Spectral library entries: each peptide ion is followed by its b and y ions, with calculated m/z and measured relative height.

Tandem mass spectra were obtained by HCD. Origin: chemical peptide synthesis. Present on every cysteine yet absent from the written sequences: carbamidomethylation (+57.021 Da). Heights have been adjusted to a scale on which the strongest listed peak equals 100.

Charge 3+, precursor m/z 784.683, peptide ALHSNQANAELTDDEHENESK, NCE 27
147.113 / 7 = y1
185.128 / 2 = b2
234.145 / 30 = y2
322.187 / 33 = b3
326.164 / 2 = b6++
361.683 / 2 = b7++
363.187 / 3 = y3
372.170 / 8 = y6++
409.219 / 8 = b4
418.704 / 8 = b8++
436.691 / 7 = y7++
454.223 / 18 = b9++
477.230 / 9 = y4
494.204 / 11 = y8++
518.744 / 13 = b10++
523.262 / 4 = b5
551.718 / 6 = y9++
575.286 / 3 = b11++
602.242 / 17 = y10++
606.273 / 9 = y5
625.810 / 5 = b12++
651.321 / 9 = b6
658.784 / 13 = y11++
722.358 / 11 = b7
723.305 / 100 = y12++
740.837 / 1 = b14++
743.332 / 11 = y6
758.824 / 6 = y13++
815.845 / 5 = y14++
836.401 / 10 = b8
851.364 / 9 = y15++
872.374 / 7 = y7
873.888 / 5 = b16++
907.438 / 13 = b9
915.393 / 4 = y16++
938.409 / 6 = b17++
972.414 / 10 = y17++
987.401 / 9 = y8
995.430 / 3 = b18++
1015.930 / 28 = y18++
1036.481 / 25 = b10
1059.952 / 16 = b19++
1084.460 / 7 = y19++
1102.428 / 19 = y9
1149.565 / 6 = b11
1203.476 / 29 = y10
1250.612 / 1 = b12
1316.560 / 12 = y11
1365.639 / 2 = b13
1445.603 / 5 = y12
1480.666 / 3 = b14
1516.640 / 3 = y13
1609.709 / 1 = b15
1630.683 / 1 = y14

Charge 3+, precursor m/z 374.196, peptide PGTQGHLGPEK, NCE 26
147.113 / 36 = y1
155.081 / 17 = b2
256.129 / 6 = b3
272.160 / 3 = y5++
289.638 / 52 = b6++
340.690 / 8 = y6++
346.180 / 12 = b7++
373.208 / 19 = y3
374.690 / 33 = b8++
384.188 / 5 = b4
423.217 / 18 = b9++
430.230 / 73 = y4
433.230 / 14 = y8++
441.209 / 6 = b5
483.754 / 23 = y9++
487.738 / 37 = b10++
512.265 / 100 = y10++
543.314 / 43 = y5
578.268 / 39 = b6
680.373 / 7 = y6
691.352 / 11 = b7
737.394 / 28 = y7
748.374 / 11 = b8
865.453 / 8 = y8

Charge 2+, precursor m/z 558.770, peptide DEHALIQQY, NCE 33
182.081 / 36 = y1
245.077 / 1 = b2
283.632 / 1 = b5++
310.140 / 7 = y2
340.174 / 2 = b6++
382.136 / 31 = b3
404.203 / 2 = b7++
438.198 / 1 = y3
453.173 / 78 = b4
468.233 / 1 = b8++
566.257 / 100 = b5
679.341 / 41 = b6
807.400 / 13 = b7
935.458 / 2 = b8

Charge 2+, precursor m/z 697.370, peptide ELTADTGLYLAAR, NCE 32
175.119 / 18 = y1
243.134 / 35 = b2
246.156 / 11 = y2
317.193 / 20 = y3
344.182 / 10 = b3
430.277 / 25 = y4
530.246 / 1 = b5
576.306 / 1 = y11++
593.341 / 48 = y5
706.425 / 19 = y6
763.446 / 80 = y7
801.399 / 1 = b8
864.494 / 88 = y8
979.521 / 100 = y9
1050.558 / 65 = y10
1151.605 / 82 = y11

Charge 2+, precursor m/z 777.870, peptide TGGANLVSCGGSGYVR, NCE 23
175.119 / 11 = y1
216.098 / 5 = b3
287.135 / 7 = b4
401.178 / 11 = b5
514.262 / 24 = b6
613.330 / 31 = b7
695.347 / 22 = y7
855.378 / 17 = y8
942.410 / 100 = y9
1041.478 / 50 = y10
1154.562 / 13 = y11
1268.605 / 11 = y12

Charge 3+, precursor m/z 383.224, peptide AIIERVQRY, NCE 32
182.081 / 2 = y1
185.128 / 4 = b2
338.182 / 1 = y2
361.209 / 8 = y5++
425.730 / 14 = y6++
466.241 / 3 = y3
482.272 / 100 = y7++
538.814 / 13 = y8++
565.309 / 6 = y4

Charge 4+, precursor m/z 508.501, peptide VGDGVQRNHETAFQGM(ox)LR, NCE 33
157.097 / 11 = b2
175.119 / 20 = y1
272.124 / 3 = b3
288.203 / 14 = y2
329.146 / 5 = b4
384.197 / 4 = y6++
398.527 / 4 = b11+++
419.716 / 5 = y7++
422.206 / 1 = b12+++
435.238 / 8 = y3
482.241 / 14 = b9++
492.260 / 100 = y4
535.263 / 1 = y13+++
546.763 / 32 = b10++
587.293 / 4 = y15+++
597.286 / 45 = b11++
603.290 / 25 = y10++
620.318 / 42 = y5
625.636 / 2 = y16+++
632.805 / 58 = b12++
644.643 / 12 = y17+++
706.339 / 16 = b13++
738.362 / 1 = y12++
767.387 / 15 = y6
798.879 / 3 = b15++
802.392 / 5 = y13++
826.417 / 4 = b8
838.424 / 10 = y7
939.472 / 11 = y8
963.476 / 5 = b9
1068.514 / 1 = y9

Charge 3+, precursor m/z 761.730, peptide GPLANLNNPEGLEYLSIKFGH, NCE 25
155.081 / 48 = b2
156.077 / 22 = y1
213.098 / 12 = y2
268.166 / 50 = b3
339.203 / 47 = b4
344.692 / 11 = y6++
360.167 / 22 = y3
401.235 / 11 = y7++
453.246 / 15 = b5
482.766 / 27 = y8++
488.262 / 36 = y4
547.287 / 16 = y9++
566.330 / 18 = b6
601.346 / 23 = y5
603.830 / 6 = y10++
632.340 / 15 = y11++
680.373 / 9 = b7
688.378 / 87 = y6
745.388 / 95 = y13++
794.416 / 24 = b8
801.462 / 46 = y7
802.409 / 47 = y14++
859.431 / 100 = y15++
915.973 / 54 = y16++
964.525 / 46 = y8
972.994 / 87 = y17++
1008.513 / 67 = y18++
1020.511 / 12 = b10
1036.047 / 3 = b19++
1064.557 / 4 = b20++
1065.055 / 24 = y19++
1077.532 / 18 = b11
1093.568 / 20 = y9
1190.616 / 6 = b12
1206.652 / 3 = y10
1263.673 / 10 = y11
1319.659 / 17 = b13
1482.722 / 5 = b14
1489.769 / 9 = y13

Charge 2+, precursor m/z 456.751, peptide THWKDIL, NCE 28
132.102 / 38 = y1
239.114 / 100 = b2
245.186 / 8 = y2
334.661 / 25 = b5++
391.203 / 32 = b6++
406.227 / 58 = y6++
425.193 / 17 = b3
488.308 / 12 = y4
553.288 / 5 = b4
668.315 / 33 = b5
674.387 / 46 = y5
781.399 / 15 = b6
811.446 / 3 = y6